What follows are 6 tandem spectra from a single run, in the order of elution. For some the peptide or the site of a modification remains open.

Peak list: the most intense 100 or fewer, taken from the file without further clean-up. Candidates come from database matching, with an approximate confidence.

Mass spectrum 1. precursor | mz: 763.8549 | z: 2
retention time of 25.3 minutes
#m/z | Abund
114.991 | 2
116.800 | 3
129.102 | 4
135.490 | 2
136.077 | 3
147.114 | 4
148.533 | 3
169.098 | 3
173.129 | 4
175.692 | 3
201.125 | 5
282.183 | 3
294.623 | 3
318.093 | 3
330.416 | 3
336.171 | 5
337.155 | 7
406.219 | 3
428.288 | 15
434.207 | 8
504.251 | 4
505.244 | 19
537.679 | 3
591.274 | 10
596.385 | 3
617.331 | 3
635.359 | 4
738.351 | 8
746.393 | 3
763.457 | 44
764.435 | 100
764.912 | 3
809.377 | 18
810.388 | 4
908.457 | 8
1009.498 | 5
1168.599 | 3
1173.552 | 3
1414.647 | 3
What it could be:
1) LSDDSTVAFSN[Deamidated]NQK (0.50)
2) LSDDSTVAFSNN[Deamidated]QK (0.35)
3) LSDDSTVAFSNNQ[Deamidated]K (0.10)
Species: Saccharomyces cerevisiae
Explained peaks (first sequence): y1-18 = 129.102, y1 = 147.114, a2 = 173.129, b2 = 201.125, internal SDD = 318.093, y4 = 504.251, y9^2 = 505.244, y5 = 591.274, y6 = 738.351, y7 = 809.377, y7 iso1 = 810.388, y8 = 908.457, y9 = 1009.498

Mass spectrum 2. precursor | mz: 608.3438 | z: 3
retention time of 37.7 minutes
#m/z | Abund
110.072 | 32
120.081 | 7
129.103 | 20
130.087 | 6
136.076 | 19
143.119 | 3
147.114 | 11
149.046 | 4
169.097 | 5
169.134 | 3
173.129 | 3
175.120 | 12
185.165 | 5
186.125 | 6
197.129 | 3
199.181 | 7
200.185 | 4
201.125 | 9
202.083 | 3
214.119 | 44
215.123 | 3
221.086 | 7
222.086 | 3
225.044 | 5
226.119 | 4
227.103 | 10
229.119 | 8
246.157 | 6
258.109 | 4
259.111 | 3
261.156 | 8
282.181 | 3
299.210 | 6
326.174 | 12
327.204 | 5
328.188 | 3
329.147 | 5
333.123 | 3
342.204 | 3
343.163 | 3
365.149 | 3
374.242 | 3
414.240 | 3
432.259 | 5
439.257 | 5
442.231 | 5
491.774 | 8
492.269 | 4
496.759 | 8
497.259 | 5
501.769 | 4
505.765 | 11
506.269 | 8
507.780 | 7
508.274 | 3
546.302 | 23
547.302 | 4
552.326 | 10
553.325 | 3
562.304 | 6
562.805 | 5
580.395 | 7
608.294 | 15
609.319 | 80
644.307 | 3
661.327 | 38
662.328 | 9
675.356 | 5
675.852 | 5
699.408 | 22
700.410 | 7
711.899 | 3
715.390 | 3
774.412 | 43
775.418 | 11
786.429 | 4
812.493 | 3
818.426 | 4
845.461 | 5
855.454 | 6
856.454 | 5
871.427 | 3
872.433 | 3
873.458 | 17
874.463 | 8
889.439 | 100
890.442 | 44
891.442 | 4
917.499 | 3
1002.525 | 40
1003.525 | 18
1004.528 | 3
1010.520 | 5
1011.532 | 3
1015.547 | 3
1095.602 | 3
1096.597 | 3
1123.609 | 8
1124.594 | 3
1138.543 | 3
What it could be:
1) RAPLNYASHIPEVLNK with an M+1 precursor (0.99)
Species: Saccharomyces cerevisiae; Order taken from the database: R1-N5, P11-E12
Explained peaks: immonium H = 110.072, y1-18 = 129.103, y1-17 = 130.087, immonium Y = 136.076, y1 = 147.114, y2 = 261.156, internal APL = 282.181, internal PEV = 326.174, internal VLN = 327.204, internal EVL = 342.204, y3 = 374.242, internal IPEV = 439.257, b9-18^2 = 496.759, b9-18^2 iso1 = 497.259, b9^2 = 505.765, b9^2 iso1 = 506.269, b5 = 552.326, b5 iso1 = 553.325, b10^2 = 562.304, b10^2 iso1 = 562.805, b12^2 = 675.356, b12^2 iso1 = 675.852, y6 = 699.408, y6 iso1 = 700.410, b6 = 715.390, b7 = 786.429, y7 = 812.493, b8-18 = 855.454, b8-18 iso1 = 856.454, b8 = 873.458, b8 iso1 = 874.463, b9 = 1010.520, b9 iso1 = 1011.532, b10 = 1123.609

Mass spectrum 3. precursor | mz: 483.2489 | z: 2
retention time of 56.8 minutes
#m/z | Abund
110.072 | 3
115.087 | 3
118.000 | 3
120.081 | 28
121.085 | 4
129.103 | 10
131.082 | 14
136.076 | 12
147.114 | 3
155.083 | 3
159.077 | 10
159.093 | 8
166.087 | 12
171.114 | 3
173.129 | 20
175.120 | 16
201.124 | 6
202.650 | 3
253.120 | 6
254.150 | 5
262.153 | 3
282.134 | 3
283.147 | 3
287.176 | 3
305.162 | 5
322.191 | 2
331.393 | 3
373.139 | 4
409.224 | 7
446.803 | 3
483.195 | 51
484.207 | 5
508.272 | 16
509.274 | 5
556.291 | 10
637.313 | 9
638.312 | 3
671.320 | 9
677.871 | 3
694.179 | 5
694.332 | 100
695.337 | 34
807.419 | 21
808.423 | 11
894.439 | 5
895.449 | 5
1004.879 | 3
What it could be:
1) ASIGEWFR (0.99)
Species: Saccharomyces cerevisiae; Order taken from the database: none
Explained peaks: immonium F = 120.081, immonium F iso1 = 121.085, a2 = 131.082, b2 = 159.077, immonium W = 159.093, internal IG = 171.114, internal SI-28 = 173.129, y1 = 175.120, internal SI = 201.124, b3-18 = 254.150, y2-17 = 305.162, y2 = 322.191, y3 = 508.272, y3 iso1 = 509.274, y4 = 637.313, y4 iso1 = 638.312, y5 = 694.332, y5 iso1 = 695.337, y6 = 807.419, y6 iso1 = 808.423, y7 = 894.439, y7 iso1 = 895.449

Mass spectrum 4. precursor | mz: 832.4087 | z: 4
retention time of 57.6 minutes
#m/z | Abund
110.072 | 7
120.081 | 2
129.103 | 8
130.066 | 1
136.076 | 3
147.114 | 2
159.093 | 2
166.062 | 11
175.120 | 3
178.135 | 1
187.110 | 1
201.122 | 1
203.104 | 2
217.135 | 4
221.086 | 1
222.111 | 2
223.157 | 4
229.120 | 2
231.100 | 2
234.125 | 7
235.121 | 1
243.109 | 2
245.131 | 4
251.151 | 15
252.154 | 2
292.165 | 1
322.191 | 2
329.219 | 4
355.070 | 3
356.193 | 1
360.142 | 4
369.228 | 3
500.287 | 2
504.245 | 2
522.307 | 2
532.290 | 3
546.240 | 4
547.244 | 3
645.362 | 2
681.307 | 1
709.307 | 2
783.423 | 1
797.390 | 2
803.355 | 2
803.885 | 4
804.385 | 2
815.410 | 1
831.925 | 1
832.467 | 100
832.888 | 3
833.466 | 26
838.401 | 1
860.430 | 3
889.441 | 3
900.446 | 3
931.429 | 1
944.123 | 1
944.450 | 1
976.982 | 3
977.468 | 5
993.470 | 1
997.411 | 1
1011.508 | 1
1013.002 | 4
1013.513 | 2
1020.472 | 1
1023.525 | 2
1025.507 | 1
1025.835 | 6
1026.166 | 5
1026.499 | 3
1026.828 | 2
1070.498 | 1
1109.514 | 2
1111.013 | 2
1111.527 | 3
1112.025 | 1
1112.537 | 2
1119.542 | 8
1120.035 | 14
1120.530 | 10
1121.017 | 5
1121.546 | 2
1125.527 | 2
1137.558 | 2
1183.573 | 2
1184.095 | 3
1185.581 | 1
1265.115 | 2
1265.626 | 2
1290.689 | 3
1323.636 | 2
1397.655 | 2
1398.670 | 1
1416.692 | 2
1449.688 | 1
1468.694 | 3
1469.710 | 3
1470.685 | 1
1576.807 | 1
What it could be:
1) IHPFWDYKPGMPHLHAQEENNNFSIFR with an M+2 precursor (0.99)
Species: Saccharomyces cerevisiae; Order taken from the database: I1-H2, P3-F4, W5-D6, P9-M11, Q17-E19, N22-F23, S24-I25
Explained peaks: immonium H = 110.072, immonium F = 120.081, immonium Y = 136.076, immonium W = 159.093, y1 = 175.120, a2 = 223.157, b2 = 251.151, b2 iso1 = 252.154, y2 = 322.191, y4 = 522.307, internal PFWD = 546.240, internal PFWD iso1 = 547.244, internal PFWDY = 709.307, y6 = 783.423, b13^2 = 803.885, b13^2 iso1 = 804.385, b14^2 = 860.430, y23^3 = 944.123, y23^3 iso1 = 944.450, y16^2 = 976.982, y8 = 1011.508, y25^3 = 1025.507, y25^3 iso1 = 1025.835, y25^3 iso2 = 1026.166, y25^3 iso3 = 1026.499, b8-17 = 1070.498, y19-17^2 = 1111.013, y19^2 = 1119.542, y19^2 iso1 = 1120.035, y19^2 iso2 = 1120.530, y20^2 = 1183.573, y21^2 = 1265.115, y21^2 iso1 = 1265.626, y11 = 1397.655, y11 iso1 = 1398.670, y12 = 1468.694, b12 = 1469.710

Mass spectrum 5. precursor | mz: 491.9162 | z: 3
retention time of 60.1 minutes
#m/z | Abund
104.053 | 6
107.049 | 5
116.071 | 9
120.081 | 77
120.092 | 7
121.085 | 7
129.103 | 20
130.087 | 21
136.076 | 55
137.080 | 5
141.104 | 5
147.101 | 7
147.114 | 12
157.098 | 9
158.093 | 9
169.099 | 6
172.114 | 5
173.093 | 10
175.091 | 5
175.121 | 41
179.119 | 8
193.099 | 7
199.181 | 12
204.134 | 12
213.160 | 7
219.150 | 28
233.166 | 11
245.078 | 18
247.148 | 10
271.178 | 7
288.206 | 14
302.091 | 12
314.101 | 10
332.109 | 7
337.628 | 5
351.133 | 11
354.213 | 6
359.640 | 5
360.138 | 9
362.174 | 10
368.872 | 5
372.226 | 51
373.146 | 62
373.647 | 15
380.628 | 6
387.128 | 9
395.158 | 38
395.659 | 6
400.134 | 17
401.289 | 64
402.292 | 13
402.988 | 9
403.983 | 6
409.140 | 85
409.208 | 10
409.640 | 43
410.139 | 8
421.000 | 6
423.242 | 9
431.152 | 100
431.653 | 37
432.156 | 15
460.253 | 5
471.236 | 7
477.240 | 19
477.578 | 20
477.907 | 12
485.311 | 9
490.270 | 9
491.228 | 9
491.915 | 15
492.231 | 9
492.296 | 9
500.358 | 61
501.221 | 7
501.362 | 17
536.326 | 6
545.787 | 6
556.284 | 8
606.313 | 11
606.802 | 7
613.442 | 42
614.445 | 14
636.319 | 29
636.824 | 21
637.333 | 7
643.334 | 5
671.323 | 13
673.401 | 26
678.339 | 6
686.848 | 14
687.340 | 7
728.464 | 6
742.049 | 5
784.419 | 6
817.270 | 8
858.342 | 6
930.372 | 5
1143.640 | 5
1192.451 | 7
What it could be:
1) TTYENVDLVLIR and a calcium ion in place of two protons (+37.947 Da), position not fixed by the fragments (0.90)
Species: Saccharomyces cerevisiae
Explained peaks: immonium Y = 136.076, immonium Y iso1 = 137.080, y1-17 = 158.093, y1 = 175.121, y2-17 = 271.178, y2 = 288.206, y3 = 401.289, y3 iso1 = 402.292, y8^2 = 490.270, precursor^3 = 491.915, y4 = 500.358, y4 iso1 = 501.362, y9-18^2 = 545.787, y5 = 613.442, y5 iso1 = 614.445, y10^2 = 636.319, y10^2 iso1 = 636.824, y11-17^2 = 678.339, y11^2 = 686.848

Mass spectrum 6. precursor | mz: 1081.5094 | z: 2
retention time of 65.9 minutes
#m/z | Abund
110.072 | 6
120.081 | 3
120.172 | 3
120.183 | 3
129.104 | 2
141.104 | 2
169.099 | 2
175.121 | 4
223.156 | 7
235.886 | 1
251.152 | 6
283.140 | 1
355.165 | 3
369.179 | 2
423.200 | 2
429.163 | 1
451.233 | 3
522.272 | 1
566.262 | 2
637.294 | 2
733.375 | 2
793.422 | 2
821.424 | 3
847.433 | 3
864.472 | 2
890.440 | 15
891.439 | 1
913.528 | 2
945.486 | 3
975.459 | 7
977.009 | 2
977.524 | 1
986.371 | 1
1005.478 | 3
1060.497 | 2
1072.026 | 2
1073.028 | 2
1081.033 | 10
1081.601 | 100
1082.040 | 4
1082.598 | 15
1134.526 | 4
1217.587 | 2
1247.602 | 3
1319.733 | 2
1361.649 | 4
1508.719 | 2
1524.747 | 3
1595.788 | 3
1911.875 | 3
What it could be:
1) HIGDVDTGDTITDFLEQER with an M+1 precursor (0.90)
Species: Saccharomyces cerevisiae; Order taken from the database: H1-I2, G3-D4, T7-D13, F14-E18
Explained peaks: immonium H = 110.072, immonium F = 120.081, y1 = 175.121, a2 = 223.156, b2 = 251.152, b4 = 423.200, b5 = 522.272, b6 = 637.294, y6 = 821.424, precursor-18^2 = 1072.026, y13 = 1524.747

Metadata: The sample was obtained from Saccharomyces cerevisiae. Sample details: material: mitochondria; genotype: wild type; method: Orbitrap Exploris 480, DDA positive mode. Enzyme: trypsin. Precursor fragmentation: HCD.